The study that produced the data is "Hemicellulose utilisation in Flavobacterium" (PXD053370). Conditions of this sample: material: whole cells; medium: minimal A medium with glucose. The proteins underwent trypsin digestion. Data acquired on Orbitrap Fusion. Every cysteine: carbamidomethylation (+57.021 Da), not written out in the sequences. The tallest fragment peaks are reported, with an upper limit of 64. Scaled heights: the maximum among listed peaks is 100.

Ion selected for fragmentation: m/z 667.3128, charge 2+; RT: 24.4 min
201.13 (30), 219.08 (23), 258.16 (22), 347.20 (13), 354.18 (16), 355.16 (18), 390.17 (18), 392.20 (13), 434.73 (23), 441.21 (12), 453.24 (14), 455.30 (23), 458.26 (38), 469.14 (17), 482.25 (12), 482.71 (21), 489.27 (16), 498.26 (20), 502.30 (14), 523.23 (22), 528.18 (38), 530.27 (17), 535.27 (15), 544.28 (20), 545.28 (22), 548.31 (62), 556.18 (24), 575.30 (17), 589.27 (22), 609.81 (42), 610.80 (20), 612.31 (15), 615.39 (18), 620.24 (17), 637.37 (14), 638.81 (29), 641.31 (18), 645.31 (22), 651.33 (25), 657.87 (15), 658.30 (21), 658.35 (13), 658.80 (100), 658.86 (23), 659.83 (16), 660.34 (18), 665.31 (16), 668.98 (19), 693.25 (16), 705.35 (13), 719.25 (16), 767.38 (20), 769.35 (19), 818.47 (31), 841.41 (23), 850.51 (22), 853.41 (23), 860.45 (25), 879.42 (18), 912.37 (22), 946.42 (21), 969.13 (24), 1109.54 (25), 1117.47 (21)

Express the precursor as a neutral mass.
Evaluating 2 × (m/z − 1.00728) gives 1332.611 Da.

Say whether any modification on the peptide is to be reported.
No.

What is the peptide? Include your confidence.
DMGDHYLLNGAK (firm, 99%)

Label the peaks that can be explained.
mz,ion
658.80,prec-NH3(2+)
609.81,y11(2+)
458.26,y8(2+)
556.18,b5
219.08,a2
658.30,prec-H2O(2+)
544.28,y10(2+)
615.39,y6
719.25,b6
535.27,y10-H2O(2+)
502.30,y5

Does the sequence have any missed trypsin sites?
No, none.